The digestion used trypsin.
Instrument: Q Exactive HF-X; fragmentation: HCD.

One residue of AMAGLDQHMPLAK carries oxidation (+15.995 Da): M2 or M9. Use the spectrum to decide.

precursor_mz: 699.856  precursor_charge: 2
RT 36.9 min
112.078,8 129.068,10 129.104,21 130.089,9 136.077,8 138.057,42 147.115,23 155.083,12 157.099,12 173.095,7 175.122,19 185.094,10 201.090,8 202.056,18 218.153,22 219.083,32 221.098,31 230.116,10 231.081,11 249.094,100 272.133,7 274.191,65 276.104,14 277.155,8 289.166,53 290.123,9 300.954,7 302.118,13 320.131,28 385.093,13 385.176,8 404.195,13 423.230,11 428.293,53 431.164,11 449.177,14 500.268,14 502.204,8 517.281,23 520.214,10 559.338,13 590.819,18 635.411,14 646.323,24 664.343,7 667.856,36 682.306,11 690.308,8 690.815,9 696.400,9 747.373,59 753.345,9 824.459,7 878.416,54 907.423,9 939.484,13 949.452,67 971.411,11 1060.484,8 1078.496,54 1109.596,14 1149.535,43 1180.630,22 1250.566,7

It is M2, and not M9, that fits b2 at 219.083, y11 2+ at 590.819 and y11 at 1180.630. The modification lies on M2, hence AM[Oxidation]AGLDQHMPLAK.

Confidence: very high
Peak identities:
y4	428.293
precursor-CH4SO 2+	667.856
b2	219.083
y1	147.115
y11	1180.630
y2	218.153
y1-H2O	129.104
y11 2+	590.819
y10	1109.596
y8	939.484
y5	559.338
b2-CH4SO	155.083
y6	696.400
y1-NH3	130.089
b3	290.123
b9-CH4SO	907.423
y7	824.459
y12 2+	664.343